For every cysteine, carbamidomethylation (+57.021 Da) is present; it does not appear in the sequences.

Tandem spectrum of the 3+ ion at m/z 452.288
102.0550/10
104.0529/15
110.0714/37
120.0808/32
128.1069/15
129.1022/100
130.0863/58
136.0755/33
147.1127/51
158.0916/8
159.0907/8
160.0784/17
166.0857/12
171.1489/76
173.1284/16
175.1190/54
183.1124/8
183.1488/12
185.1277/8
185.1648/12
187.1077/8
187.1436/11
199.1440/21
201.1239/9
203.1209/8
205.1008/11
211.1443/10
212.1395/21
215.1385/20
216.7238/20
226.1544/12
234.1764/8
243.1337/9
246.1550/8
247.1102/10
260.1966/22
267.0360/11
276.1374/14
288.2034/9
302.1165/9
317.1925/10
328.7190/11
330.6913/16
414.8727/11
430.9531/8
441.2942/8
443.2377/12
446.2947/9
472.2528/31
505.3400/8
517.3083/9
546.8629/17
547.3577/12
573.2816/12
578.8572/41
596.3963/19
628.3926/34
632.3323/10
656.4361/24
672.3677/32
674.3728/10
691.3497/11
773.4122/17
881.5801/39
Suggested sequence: VVM[+15.9949]KPKPLSVLK, probability 99%
Formula: C63H115N15O15S; Calculated mass: 1353.8418 Da; Bonds covered: 8 of 11; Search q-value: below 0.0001; Protein: Dual E2 ubiquitin-conjugating enzyme/E3 ubiquitin-protein ligase BIRC6 (Birc6, O88738); Protein positions: 4536-4547; Species: Mus musculus; Precursor neutral mass: 1353.842 Da; Order not shown by the fragments: P5-K6, P7-L8, S9-V10
Interpreted peaks:
- y1-H2O, 129.1022
- a2, 171.1489
- y1-NH3, 130.0863
- y1, 147.1127
- y10 2+, 578.8572
- y8, 881.5801
- y11 2+, 628.3926
- y6, 656.4361
- y2, 260.1966
- b2, 199.1440
- y4-NH3 2+, 215.1385
- y11-CH4SO 2+, 596.3963
- y10-CH4SO 2+, 546.8629
- Imm-M, 104.0529
- y6 2+, 328.7190
- y4, 446.2947
- p-CH4SO 3+, 430.9531
- y8 2+, 441.2942
- y9 2+, 505.3400

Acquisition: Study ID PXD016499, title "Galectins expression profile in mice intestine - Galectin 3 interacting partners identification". Sample from Mus musculus. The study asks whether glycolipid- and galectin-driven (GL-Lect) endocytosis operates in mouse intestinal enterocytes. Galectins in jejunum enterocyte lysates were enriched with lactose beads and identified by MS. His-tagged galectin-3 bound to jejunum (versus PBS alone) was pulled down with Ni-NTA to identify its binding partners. The digest was prepared with trypsin. Fragmented by HCD.